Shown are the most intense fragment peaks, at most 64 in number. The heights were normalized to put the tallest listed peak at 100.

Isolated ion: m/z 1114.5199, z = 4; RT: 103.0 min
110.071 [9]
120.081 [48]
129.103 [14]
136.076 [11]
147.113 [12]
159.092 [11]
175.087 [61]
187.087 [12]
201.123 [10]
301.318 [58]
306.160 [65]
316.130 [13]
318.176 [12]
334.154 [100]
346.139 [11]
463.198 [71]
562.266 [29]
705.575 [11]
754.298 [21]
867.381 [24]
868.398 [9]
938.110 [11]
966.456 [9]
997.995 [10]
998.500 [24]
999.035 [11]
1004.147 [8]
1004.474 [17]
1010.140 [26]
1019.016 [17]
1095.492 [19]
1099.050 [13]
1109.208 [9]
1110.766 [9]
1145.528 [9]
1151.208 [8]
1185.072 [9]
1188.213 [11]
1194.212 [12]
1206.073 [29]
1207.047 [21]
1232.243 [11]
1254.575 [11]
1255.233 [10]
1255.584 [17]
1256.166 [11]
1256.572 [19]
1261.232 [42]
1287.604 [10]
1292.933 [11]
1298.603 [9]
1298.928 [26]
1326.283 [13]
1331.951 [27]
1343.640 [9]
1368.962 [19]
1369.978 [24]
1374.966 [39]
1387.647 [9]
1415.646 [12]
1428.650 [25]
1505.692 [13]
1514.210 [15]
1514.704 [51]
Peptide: FWEVISDEHGIDPTGSYH[Oxidation]GDSDLQLERINVYYNEAAGNK
Assignment confidence: less likely
Next best: FWEVISDEHGIDP[Oxidation]TGSYHGDSDLQLERINVYYNEAAGNK, less likely
The peaks do not settle the modification site.
Measured neutral mass: 4454.050 Da
Peak assignments (top candidate):
110.07 → imm. H
120.08 → imm. F
129.10 → y1-H2O
136.08 → imm. Y
147.11 → y1
159.09 → imm. W
306.16 → a2
318.18 → y3
334.15 → b2
463.20 → b3
562.27 → b4
1099.05 → y19 2+
1185.07 → y21 2+
1298.60 → y35 3+
1298.93 → y35 3+ 13C
1428.65 → b12
1505.69 → y27-NH3 2+
1514.21 → y27 2+
1514.70 → y27 2+ 13C

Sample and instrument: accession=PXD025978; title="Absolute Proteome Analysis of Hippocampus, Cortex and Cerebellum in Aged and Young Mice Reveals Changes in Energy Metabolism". The sample is from Mus musculus. The sample: strain: C57BL/10J; extract: SDS lysate, MED FASP LysC and trypsin digest. Enzyme used for proteolysis: trypsin. Fragmentation was carried out by HCD, with Q Exactive HF as the instrument.